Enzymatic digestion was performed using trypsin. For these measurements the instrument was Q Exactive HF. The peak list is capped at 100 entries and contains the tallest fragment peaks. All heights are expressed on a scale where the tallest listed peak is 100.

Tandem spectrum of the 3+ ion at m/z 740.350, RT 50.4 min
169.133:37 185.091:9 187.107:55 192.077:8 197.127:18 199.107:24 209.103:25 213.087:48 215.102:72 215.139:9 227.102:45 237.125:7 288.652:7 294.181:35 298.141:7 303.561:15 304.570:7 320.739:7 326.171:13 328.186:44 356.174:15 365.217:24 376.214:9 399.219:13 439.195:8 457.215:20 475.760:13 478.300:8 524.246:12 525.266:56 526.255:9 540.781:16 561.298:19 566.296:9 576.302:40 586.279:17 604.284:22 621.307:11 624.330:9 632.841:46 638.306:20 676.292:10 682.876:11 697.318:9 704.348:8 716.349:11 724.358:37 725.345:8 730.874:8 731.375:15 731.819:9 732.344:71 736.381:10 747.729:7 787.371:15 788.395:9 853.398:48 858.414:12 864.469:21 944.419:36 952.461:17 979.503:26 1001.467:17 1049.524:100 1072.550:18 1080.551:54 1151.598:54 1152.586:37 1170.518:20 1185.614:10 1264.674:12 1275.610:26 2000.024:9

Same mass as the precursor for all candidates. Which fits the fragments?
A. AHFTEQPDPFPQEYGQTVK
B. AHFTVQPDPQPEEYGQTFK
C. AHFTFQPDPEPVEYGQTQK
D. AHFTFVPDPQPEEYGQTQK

C: AHFTFQPDPEPVEYGQTQK. Counting the matched b and y ions gives 7 for A, 5 for B, 16 for C and 8 for D.

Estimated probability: 0.99
Fragment matches: b2+ 209.103, int(EPV) 326.171, b3+ 356.174, y3+ 376.214, b4+ 457.215, int(FTFQ) 524.246, y9++ 525.266, y5+ 561.298, b5-H2O+ 586.279, b5+ 604.284, y11++ 638.306, a6+ 704.348, y6+ 724.358, b6+ 732.344, y7+ 853.398, b8+ 944.419, y8+ 952.461, y9+ 1049.524, b10+ 1170.518, y11+ 1275.610